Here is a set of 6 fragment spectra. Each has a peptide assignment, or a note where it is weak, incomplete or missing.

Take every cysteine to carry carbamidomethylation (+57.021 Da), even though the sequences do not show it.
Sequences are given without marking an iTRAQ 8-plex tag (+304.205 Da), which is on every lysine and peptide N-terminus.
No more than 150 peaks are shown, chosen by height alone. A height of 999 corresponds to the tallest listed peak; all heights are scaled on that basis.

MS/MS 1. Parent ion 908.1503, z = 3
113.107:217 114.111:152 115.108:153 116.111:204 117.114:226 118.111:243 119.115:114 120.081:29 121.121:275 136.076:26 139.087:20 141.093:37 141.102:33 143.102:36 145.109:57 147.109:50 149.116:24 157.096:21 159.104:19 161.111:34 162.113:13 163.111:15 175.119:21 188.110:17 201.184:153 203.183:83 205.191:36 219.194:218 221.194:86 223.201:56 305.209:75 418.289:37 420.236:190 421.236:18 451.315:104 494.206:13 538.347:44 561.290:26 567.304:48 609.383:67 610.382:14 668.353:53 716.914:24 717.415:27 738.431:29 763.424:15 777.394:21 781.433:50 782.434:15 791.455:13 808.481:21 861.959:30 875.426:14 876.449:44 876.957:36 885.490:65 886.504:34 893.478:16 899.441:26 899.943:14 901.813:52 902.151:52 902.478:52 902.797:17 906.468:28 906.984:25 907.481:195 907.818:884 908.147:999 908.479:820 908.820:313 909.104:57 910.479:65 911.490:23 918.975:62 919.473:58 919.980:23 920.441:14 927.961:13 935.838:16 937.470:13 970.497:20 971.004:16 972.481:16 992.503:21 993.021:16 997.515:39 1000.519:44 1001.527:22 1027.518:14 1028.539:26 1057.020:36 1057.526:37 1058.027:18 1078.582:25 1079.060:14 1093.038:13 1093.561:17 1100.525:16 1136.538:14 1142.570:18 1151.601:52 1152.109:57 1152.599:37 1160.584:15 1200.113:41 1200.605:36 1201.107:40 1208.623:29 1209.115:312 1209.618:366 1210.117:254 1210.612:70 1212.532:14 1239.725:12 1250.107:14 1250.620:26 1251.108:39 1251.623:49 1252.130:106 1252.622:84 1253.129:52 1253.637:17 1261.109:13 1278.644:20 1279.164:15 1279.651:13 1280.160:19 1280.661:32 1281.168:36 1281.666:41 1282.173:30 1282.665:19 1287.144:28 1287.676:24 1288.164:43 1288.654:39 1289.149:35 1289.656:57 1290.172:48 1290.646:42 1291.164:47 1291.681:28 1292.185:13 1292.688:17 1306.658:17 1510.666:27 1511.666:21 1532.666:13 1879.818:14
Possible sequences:
1. DFTLESYEKDFEASK via the M+1 peak (prob. 0.99)
Mods: only the fixed ones
Neutral mass: 2721.429 Da (M+1 peak)
Annotated peaks:
mz,ion
451.315,y1 +K
538.347,y2 +S
609.383,y3 +A
738.431,y4 +E
885.490,y5 +F
1000.519,y6 +D
716.914,y7++ +K
906.468,y10++ +SYE
1151.601,y14++
420.236,b1 +D
567.304,b2 +F
668.353,b3 +T
781.433,b4 +L
910.479,b5 +E
997.515,b6 +S
1160.584,b7 +Y
918.975,b10++ +EKD
992.503,b11++ +F
1057.020,b12++ +E
763.424,b4-H2O
1142.570,b7-H2O
901.813,parent-H2O+++
907.818,parent+++
136.076,imm Y
305.209,tag ion
113.107,tag reporter
114.111,tag reporter
115.108,tag reporter
116.111,tag reporter
117.114,tag reporter
118.111,tag reporter
119.115,tag reporter
121.121,tag reporter
421.236,b1 M+1
610.382,y3 M+1
717.415,y7++ M+1
782.434,b4 M+1
902.151,parent-H2O+++ M+1
902.478,parent-H2O+++ M+2
908.147,parent+++ M+1
908.479,parent+++ M+2
908.820,parent+++ M+3
911.490,b5 M+1
919.473,b10++ M+1
919.980,b10++ M+2
1001.527,y6 M+1
1057.526,b12++ M+1
1058.027,b12++ M+2
1152.109,y14++ M+1

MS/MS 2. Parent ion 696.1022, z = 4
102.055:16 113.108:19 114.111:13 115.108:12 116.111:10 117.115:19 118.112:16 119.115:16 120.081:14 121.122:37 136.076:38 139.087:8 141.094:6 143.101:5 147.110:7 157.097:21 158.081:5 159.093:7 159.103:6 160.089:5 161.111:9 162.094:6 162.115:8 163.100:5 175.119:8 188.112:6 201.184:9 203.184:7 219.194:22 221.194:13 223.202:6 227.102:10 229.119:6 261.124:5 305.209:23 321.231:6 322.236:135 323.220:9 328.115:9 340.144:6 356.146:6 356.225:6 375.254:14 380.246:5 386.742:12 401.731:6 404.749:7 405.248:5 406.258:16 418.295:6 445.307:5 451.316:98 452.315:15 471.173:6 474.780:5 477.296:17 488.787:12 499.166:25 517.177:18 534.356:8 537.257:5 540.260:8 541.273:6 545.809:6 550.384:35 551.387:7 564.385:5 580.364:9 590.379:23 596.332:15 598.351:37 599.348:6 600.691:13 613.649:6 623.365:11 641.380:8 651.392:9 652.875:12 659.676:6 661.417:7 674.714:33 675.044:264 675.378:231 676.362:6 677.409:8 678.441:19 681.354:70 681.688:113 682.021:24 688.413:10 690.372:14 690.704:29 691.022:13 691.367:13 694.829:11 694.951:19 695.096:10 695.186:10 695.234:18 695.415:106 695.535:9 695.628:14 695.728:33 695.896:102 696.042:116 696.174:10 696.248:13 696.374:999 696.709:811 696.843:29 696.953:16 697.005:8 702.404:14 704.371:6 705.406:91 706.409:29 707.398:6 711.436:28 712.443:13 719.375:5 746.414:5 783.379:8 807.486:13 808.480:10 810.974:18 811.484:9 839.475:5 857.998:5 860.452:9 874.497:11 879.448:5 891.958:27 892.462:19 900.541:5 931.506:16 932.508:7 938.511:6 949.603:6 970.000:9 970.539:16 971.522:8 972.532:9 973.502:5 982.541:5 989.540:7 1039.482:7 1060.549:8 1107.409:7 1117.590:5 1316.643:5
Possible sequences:
1. TALDPEENNFDLM[+15.9949]YEQVK via the M+1 peak (prob. 0.70)
2. TALDPEENN[+0.9840]FDLM[+15.9949]YEQVK (prob. 0.15)
3. TALDPEEN[+0.9840]NFDLM[+15.9949]YEQVK (prob. 0.15)
Neutral mass: 2780.380 Da (M+1 peak)
Annotated peaks (top candidate):
mz,ion
451.316,y1 +K
550.384,y2 +V
678.441,y3 +Q
807.486,y4 +E
970.539,y5 +Y
1117.590,y6 +M[+15.9949]
406.258,b1 +T
477.296,b2 +A
590.379,b3 +L
705.406,b4 +D
931.506,b6 +PE
1060.549,b7 +E
661.417,y3-NH3
677.409,a4
356.146,internal PEE
471.173,internal DPEE
102.055,imm E
136.076,imm Y
305.209,tag ion
113.108,tag reporter
114.111,tag reporter
115.108,tag reporter
116.111,tag reporter
117.115,tag reporter
118.112,tag reporter
119.115,tag reporter
121.122,tag reporter
452.315,y1 M+1
551.387,y2 M+1
706.409,b4 M+1
932.508,b6 M+1

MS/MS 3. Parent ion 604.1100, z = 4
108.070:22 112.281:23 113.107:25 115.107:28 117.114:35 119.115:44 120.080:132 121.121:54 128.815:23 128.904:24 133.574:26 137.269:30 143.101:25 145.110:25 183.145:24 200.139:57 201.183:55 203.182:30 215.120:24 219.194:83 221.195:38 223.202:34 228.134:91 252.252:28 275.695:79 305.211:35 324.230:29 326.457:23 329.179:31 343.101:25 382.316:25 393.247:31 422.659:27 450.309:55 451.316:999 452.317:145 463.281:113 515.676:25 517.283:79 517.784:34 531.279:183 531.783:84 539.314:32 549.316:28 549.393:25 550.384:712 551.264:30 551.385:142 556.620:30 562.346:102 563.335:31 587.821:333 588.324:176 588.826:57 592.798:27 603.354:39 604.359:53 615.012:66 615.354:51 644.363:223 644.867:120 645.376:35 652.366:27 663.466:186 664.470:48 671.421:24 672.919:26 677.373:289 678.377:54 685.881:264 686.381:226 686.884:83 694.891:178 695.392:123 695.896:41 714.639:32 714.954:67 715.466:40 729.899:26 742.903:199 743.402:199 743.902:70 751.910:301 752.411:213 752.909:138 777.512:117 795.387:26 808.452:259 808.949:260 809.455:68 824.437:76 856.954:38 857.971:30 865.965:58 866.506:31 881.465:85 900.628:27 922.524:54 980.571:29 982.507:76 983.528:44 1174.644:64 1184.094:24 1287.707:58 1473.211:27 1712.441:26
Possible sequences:
1. SAVDFGTPLLTNLNLVK via the M+3 peak (prob. 0.98)
Mods: only the fixed ones
Neutral mass: 2412.411 Da (M+3 peak)
Annotated peaks:
mz,ion
451.316,y1 +K
550.384,y2 +V
275.695,y2++
663.466,y3 +L
777.512,y4 +N
714.954,y10++
463.281,b2 +SA
562.346,b3 +V
677.373,b4 +D
824.437,b5 +F
881.465,b6 +G
982.507,b7 +T
1174.644,b9-H2O
1287.707,b10-H2O
603.354,parent++++
200.139,internal NL-CO
228.134,internal NL
329.179,internal LTN
539.314,internal PLLTN
305.211,tag ion
113.107,tag reporter
115.107,tag reporter
117.114,tag reporter
119.115,tag reporter
121.121,tag reporter
452.317,y1 M+1
551.385,y2 M+1
664.470,y3 M+1
678.377,b4 M+1

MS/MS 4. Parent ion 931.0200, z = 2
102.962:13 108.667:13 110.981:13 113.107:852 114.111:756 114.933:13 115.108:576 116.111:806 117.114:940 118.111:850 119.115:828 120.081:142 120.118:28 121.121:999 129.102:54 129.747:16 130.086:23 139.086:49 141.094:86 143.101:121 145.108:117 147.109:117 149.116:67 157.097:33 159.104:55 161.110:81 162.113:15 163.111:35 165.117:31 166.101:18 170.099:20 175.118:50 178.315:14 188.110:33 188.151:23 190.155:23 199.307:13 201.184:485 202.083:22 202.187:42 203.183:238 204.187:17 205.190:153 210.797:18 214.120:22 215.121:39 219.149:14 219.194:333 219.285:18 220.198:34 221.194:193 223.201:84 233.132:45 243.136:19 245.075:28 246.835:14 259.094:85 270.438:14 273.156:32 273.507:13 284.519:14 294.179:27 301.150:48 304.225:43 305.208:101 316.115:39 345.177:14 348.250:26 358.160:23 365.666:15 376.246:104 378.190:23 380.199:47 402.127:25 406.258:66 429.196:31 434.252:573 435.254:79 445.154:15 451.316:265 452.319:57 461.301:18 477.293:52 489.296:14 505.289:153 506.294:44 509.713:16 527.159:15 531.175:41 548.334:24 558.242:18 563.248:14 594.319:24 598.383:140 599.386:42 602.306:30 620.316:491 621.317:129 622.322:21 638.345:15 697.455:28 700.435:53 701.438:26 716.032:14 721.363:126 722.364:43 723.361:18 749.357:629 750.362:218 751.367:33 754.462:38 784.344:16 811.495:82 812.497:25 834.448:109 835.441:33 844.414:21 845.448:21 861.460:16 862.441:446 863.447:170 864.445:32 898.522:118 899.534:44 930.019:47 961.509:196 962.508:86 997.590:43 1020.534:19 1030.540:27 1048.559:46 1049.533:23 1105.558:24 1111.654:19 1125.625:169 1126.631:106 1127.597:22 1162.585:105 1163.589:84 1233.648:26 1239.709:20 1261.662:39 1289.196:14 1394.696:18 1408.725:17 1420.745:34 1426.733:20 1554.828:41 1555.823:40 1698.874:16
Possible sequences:
1. EADELVSGGVFK via the M+2 peak (prob. 0.99)
Mods: only the fixed ones
Neutral mass: 1860.025 Da (M+2 peak)
Annotated peaks:
mz,ion
451.316,y1 +K
598.383,y2 +F
697.455,y3 +V
754.462,y4 +G
811.495,y5 +G
898.522,y6 +S
997.590,y7 +V
1239.709,y9 +EL
434.252,b1 +E
505.289,b2 +A
620.316,b3 +D
749.357,b4 +E
862.441,b5 +L
961.509,b6 +V
1105.558,b8 +SG
1162.585,b9 +G
1261.662,b10 +V
1408.725,b11 +F
602.306,b3-H2O
1030.540,b7-H2O
406.258,a1
477.293,a2
721.363,a4
834.448,a5
1233.648,a10
930.019,parent++
129.102,internal GV-CO
157.097,internal GV
202.083,internal SGG
245.075,internal DE
301.150,internal VSGG
316.115,internal ADE
358.160,internal DEL
429.196,internal ADEL
113.107,tag reporter
114.111,tag reporter
115.108,tag reporter
116.111,tag reporter
117.114,tag reporter
118.111,tag reporter
119.115,tag reporter
120.118,tag reporter
121.121,tag reporter
435.254,b1 M+1
452.319,y1 M+1
506.294,b2 M+1
599.386,y2 M+1
621.317,b3 M+1
622.322,b3 M+2
722.364,a4 M+1
723.361,a4 M+2
750.362,b4 M+1
751.367,b4 M+2
812.497,y5 M+1
863.447,b5 M+1
864.445,b5 M+2
962.508,b6 M+1
1163.589,b9 M+1

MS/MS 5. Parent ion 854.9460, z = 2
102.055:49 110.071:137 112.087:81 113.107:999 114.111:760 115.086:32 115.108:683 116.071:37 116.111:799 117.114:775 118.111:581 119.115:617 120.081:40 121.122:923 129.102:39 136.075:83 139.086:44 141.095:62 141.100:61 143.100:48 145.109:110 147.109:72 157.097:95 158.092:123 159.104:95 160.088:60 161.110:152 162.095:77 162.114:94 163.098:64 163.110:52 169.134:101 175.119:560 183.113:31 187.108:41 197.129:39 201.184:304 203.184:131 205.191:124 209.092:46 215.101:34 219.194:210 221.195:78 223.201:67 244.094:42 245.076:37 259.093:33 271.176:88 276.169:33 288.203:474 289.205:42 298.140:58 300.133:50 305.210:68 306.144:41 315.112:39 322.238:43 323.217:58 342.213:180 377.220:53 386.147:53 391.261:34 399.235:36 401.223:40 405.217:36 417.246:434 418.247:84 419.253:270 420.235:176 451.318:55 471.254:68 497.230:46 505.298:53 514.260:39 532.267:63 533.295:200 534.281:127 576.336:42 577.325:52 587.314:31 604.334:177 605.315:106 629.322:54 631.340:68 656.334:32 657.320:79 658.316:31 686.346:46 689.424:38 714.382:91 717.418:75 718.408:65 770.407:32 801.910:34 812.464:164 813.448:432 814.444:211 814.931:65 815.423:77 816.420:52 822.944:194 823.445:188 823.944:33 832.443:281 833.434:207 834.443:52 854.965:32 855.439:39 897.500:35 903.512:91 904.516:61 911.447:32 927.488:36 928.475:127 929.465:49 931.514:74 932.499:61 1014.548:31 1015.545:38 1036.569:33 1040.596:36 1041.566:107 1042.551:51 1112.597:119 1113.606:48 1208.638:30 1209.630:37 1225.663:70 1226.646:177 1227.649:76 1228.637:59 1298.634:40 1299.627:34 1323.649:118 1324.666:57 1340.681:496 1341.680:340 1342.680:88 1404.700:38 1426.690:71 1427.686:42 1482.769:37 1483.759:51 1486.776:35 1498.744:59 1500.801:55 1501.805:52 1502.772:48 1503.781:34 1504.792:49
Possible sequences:
1. NNALDVM[+15.9949]VN[+0.9840]ELR (prob. 0.90)
Mods: oxidation on M7 and deamidation on N9
Neutral mass: 1707.877 Da
Annotated peaks:
mz,ion
175.119,y1 +R
288.203,y2 +L
417.246,y3 +E
532.267,y4 +N[+0.9840]
631.340,y5 +V
419.253,b1 +N
533.295,b2 +N
604.334,b3 +A
717.418,b4 +L
832.443,b5 +D
931.514,b6 +V
158.092,y1-NH3
271.176,y2-NH3
399.235,y3-H2O
514.260,y4-H2O
813.448,y7-CH4SO
928.475,y8-CH4SO
1112.597,y10-CH4SO
587.314,b3-NH3
815.423,b5-NH3
1014.548,b7-CH4SO
1228.637,b9-CH4SO
391.261,a1
505.298,a2
576.336,a3
689.424,a4
903.512,a6
822.944,parent-CH4SO++
102.055,imm E
112.087,imm R-NH3
305.210,tag ion
113.107,tag reporter
114.111,tag reporter
115.108,tag reporter
116.111,tag reporter
117.114,tag reporter
118.111,tag reporter
119.115,tag reporter
121.122,tag reporter
289.205,y2 M+1
418.247,y3 M+1
814.444,y7-CH4SO M+1
816.420,b5-NH3 M+1
823.445,parent-CH4SO++ M+1
823.944,parent-CH4SO++ M+2
904.516,a6 M+1
1015.545,b7-CH4SO M+1
1113.606,y10-CH4SO M+1

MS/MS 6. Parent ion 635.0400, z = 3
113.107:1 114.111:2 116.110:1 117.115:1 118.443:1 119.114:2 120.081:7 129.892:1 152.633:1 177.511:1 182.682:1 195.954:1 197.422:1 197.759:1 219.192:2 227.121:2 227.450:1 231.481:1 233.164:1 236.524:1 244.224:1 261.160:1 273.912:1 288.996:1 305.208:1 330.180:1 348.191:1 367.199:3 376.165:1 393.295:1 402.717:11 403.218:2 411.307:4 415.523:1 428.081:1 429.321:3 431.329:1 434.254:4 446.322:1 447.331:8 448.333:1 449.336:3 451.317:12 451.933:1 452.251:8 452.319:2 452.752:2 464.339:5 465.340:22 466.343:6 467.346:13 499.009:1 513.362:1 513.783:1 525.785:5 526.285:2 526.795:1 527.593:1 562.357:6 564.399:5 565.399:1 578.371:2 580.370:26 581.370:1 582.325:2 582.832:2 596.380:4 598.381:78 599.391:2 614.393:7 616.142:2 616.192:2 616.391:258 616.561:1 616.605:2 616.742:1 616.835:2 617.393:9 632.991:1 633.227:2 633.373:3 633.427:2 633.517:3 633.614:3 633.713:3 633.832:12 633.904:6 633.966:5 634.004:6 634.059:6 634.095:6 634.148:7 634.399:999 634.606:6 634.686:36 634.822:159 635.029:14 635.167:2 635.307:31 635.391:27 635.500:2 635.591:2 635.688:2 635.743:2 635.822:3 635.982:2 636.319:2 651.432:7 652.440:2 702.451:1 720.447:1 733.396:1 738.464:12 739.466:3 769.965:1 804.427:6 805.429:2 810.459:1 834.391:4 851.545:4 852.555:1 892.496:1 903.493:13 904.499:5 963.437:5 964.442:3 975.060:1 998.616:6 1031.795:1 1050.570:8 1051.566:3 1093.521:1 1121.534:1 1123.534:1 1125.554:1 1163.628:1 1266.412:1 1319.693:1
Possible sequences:
1. WQNAVFLSSLK via the M+2 peak (prob. 0.90)
Mods: only the fixed ones
Neutral mass: 1902.098 Da (M+2 peak)
Annotated peaks:
mz,ion
451.317,y1 +K
564.399,y2 +L
651.432,y3 +S
738.464,y4 +S
851.545,y5 +L
998.616,y6 +F
733.396,b3 +WQN
804.427,b4 +A
903.493,b5 +V
1050.570,b6 +F
633.427,y3-H2O
720.447,y4-H2O
633.373,y9-NH3++
1319.693,b9-H2O
113.107,tag reporter
114.111,tag reporter
116.110,tag reporter
117.115,tag reporter
119.114,tag reporter
452.319,y1 M+1
565.399,y2 M+1
652.440,y3 M+1
739.466,y4 M+1
805.429,b4 M+1
852.555,y5 M+1
904.499,b5 M+1
1051.566,b6 M+1

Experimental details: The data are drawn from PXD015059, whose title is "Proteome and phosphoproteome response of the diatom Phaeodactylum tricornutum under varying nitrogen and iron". Biological source: Phaeodactylum tricornutum. Digest: trypsin. Mass spectrometer used: LTQ Orbitrap Velos.